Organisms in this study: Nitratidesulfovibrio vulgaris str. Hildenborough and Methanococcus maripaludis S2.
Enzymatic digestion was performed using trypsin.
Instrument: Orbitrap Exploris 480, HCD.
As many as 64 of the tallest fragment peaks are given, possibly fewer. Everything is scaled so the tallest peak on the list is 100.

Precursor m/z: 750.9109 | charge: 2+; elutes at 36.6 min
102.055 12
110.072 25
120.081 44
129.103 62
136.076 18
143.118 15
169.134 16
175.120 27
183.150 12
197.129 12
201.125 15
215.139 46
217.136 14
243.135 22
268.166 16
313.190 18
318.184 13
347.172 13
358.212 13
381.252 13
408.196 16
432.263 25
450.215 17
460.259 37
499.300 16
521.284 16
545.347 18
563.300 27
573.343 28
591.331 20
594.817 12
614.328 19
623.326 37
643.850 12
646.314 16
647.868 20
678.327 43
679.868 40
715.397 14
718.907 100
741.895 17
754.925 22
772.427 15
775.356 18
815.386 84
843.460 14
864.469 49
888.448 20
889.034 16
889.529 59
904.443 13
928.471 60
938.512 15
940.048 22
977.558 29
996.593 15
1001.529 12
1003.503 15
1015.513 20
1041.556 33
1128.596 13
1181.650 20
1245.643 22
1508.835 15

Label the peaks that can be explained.
718.91 -> precursor-64^2 | 815.39 -> y7 | 928.47 -> y8 | 864.47 -> y8-64 | 120.08 -> imm F | 678.33 -> y6 | 679.87 -> y12^2 | 623.33 -> y11^2 | 460.26 -> b5 | 1041.56 -> y9 | 977.56 -> y9-64 | 573.34 -> b6 | 563.30 -> y5 | 175.12 -> y1 | 110.07 -> imm H | 432.26 -> a5 | 1245.64 -> y11 | 591.33 -> y11-64^2 | 647.87 -> y12-64^2 | 1181.65 -> y11-64 | 614.33 -> y11-18^2 | 545.35 -> a6 | 313.19 -> b4 | 450.22 -> y4 | 741.90 -> precursor-18^2 | 499.30 -> y5-64 | 408.20 -> y7^2 | 521.28 -> y9^2 | 938.51 -> b9 | 318.18 -> int LGF | 594.82 -> y10^2

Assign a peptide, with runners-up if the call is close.
AALGFLLHDLGM[Oxidation]AR
Certainty: 0.99
Also possible: nothing close